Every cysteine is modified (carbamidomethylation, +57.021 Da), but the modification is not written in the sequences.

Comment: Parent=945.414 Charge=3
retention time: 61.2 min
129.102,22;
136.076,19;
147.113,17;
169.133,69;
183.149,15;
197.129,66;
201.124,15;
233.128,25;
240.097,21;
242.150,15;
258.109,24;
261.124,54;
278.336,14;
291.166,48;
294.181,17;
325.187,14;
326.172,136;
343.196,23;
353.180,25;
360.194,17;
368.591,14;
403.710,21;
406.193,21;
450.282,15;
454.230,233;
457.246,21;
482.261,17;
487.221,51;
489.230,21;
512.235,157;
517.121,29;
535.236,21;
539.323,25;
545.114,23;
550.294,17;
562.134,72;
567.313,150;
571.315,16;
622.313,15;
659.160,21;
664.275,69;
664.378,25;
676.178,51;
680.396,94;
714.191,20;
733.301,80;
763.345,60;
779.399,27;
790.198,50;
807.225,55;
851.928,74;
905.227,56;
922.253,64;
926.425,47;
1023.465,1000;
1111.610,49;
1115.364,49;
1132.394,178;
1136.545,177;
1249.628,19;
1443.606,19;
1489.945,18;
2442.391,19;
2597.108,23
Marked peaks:
- 1023.465: y9
- 454.230: int. PVEQ
- 1132.394: b10
- 1136.545: y10
- 512.235: y9 2+
- 567.313: int. PVEQL
- 326.172: int. DPI
- 680.396: int. PVEQLI
- 733.301: int. PYVEED
- 851.928: y15 2+
- 169.133: int. PV-CO
- 664.275: y6
- 197.129: int. PV
- 922.253: b8
- 763.345: y7
- 905.227: b8-NH3
- 261.124: int. PY
- 1115.364: b10-NH3
- 291.166: y3
- 233.128: int. PY-CO
- 258.109: int. EQ
- 129.102: y1-H2O
- 489.230: int. PYVE
- 406.193: y4
- 535.236: y5
- 240.097: int. EQ-H2O
- 136.076: imm(Y)
- 1249.628: y11
- 147.113: y1
- 360.194: int. PYV
- 242.150: int. QL
Ranked matches:
- [Carbamyl]-NEN[Deamidated]CGGMDPIPVEQLIPYVEEDGSK (possible, 60%)
- [Carbamyl]-N[Deamidated]ENCGGMDPIPVEQLIPYVEEDGSK (unlikely, 25%)
Positional isomers that this scan does not fully resolve.
Species: Homo sapiens

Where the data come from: Sample species: Homo sapiens. These are HCD spectra.